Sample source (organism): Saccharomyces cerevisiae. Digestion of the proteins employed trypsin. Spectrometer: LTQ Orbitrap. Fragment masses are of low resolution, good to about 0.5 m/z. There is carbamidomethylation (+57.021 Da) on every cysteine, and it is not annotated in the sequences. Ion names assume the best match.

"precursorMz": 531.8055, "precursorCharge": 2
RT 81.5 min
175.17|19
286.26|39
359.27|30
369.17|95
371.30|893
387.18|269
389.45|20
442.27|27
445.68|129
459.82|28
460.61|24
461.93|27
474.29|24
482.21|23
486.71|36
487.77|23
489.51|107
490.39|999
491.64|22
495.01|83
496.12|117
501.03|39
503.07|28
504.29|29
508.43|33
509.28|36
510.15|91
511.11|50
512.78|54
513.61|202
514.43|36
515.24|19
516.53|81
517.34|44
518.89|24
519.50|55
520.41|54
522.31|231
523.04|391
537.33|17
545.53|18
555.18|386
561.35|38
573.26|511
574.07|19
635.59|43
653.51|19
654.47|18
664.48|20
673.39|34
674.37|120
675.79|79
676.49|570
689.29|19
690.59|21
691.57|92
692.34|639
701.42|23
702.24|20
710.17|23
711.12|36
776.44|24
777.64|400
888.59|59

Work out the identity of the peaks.
y1	175.17
y3	387.18
y4	474.29
y6	692.34
b3	371.30
b4	442.27
b6	676.49
b8	888.59
y3-H2O	369.17
y6-H2O	674.37
a5	561.35
precursor-H2O²⁺	523.04

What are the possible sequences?
VRDAFSIVR, strong